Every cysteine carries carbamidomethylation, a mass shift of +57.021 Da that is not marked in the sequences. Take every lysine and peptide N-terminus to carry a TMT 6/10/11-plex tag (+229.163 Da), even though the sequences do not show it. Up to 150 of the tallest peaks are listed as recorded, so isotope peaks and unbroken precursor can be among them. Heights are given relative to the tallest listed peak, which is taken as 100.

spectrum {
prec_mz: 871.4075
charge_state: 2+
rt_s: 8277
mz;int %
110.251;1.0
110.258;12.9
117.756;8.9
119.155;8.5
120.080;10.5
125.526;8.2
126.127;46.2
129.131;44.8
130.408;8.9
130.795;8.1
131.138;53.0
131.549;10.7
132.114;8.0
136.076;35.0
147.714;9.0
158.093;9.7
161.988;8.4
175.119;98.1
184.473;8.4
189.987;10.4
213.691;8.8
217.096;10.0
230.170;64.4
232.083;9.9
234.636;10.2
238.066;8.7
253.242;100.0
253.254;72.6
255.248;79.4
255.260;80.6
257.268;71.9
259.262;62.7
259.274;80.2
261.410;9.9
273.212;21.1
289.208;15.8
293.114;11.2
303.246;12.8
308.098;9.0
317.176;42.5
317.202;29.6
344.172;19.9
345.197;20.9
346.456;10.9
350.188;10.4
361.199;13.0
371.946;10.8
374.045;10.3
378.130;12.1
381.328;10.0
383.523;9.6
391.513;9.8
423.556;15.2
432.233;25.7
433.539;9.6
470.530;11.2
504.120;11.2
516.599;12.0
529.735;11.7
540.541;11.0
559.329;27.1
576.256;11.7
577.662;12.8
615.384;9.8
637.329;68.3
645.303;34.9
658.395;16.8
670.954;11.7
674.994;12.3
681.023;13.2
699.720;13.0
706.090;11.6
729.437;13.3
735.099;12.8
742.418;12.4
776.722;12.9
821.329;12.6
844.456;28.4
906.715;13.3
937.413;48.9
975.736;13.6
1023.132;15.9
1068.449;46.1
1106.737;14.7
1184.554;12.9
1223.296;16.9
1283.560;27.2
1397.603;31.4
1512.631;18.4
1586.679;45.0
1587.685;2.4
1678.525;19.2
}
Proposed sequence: DNGEYEMIEAWR
Certainty: 99%
Also possible: n/a
Mods: only the fixed ones | Precursor mass error: +1.4 ppm | Cleavages seen: 8 of 11 | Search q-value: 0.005 | Precursor neutral mass: 1740.800 Da | Residues whose order the peaks leave open: G3-E4, Y5-E6, I8-E9
Peaks accounted for: 126.127 -> tag reporter, 129.131 -> tag reporter, 131.138 -> tag reporter, 136.076 -> imm Y, 158.093 -> y1-17, 175.119 -> y1, 230.170 -> tag ion, 317.202 -> a1, 344.172 -> y2-17, 345.197 -> b1, 361.199 -> y2, 432.233 -> y3, 645.303 -> b4, 937.413 -> b6, 1068.449 -> b7, 1283.560 -> y10, 1397.603 -> y11
Probably mixed in: SIEVADFDYAVER, charge 2, m/z 871.94; its peaks: 559.329 -> b3, 637.329 -> y5, 658.395 -> b4, 729.437 -> b5, 844.456 -> b6, 1184.554 -> y10

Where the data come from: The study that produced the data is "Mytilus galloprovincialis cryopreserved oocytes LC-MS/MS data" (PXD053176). The biological source of the sample is Mytilus galloprovincialis. Recorded for this sample: material: oocytes; multiplexed conditions: seawater control, DMSO 1.5 M, ethylene glycol 1.5 M, each cryoprotectant with flash freezing or monitored slow freezing; fraction: 2. Digestion enzyme: trypsin. Source instrument: LTQ Orbitrap Elite.